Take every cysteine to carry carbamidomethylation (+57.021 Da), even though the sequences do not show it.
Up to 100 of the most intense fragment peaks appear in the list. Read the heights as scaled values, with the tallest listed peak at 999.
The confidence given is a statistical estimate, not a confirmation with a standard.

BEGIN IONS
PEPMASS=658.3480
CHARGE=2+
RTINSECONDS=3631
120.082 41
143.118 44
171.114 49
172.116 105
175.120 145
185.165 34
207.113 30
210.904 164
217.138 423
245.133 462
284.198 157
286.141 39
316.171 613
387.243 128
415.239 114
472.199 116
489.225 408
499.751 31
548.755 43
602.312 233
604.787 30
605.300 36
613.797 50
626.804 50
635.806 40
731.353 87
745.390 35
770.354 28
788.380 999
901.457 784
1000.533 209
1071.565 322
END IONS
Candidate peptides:
* MLAVLGELPGCR - high
Mods: only the fixed ones
Elemental formula: C56H98N16O16S2
Calculated mass: 1314.6788 Da
Error: +2.0 ppm
Cleavages seen: 8 of 11
Protein's organism: Brucella abortus
Neutral mass: 1314.681 Da
Order not shown by the fragments: M1-L2, P9-C11
Fragment matches:
143.118 int AV-28
171.114 int AV
175.120 y1
217.138 a2
245.133 b2
284.198 int LAV
316.171 b3
387.243 a4
415.239 b4
472.199 y4-17
489.225 y4
602.312 y5
731.353 y6
788.380 y7
901.457 y8
1000.533 y9
1071.565 y10

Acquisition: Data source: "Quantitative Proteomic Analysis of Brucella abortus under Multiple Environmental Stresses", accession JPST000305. Organism(s): Brucella abortus. Conditions of this sample: strain: 104-M; material: cells. The sample was digested using trypsin. Spectra from Q Exactive.